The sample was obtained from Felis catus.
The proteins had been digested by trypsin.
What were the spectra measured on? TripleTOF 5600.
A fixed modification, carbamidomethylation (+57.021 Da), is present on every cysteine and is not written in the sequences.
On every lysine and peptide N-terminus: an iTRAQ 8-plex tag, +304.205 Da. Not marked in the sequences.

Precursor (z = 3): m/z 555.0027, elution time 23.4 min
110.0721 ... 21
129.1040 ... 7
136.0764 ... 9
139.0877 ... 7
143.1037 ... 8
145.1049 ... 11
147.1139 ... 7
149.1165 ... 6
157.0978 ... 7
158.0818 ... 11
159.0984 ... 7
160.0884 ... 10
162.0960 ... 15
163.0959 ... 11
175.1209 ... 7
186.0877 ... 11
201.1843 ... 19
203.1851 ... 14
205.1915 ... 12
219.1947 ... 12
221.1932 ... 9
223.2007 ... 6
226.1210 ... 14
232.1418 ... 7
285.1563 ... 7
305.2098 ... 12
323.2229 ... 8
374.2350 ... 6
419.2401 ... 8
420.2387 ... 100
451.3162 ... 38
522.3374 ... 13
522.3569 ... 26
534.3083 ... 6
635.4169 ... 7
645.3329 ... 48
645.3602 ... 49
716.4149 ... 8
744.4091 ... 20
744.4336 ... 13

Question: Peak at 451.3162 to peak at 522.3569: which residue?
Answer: It works out to 71.0407, which fits alanine (A) (residue mass 71.0371).

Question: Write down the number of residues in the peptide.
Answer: 10 amino acid residues.

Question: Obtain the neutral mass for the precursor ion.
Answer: Neutral mass: 1661.986 Da; formula: (m/z − 1.00728) × 3.

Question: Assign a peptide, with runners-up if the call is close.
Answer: DPQVVGQLAK
Est. probability: 0.99
Other possibilities: none

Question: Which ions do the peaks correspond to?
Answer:
- internal VGQ, 285.1563
- tag ion, 305.2098
- b(1), 420.2387
- y(1), 451.3162
- y(2), 522.3569
- b(3), 645.3602
- b(4), 744.4091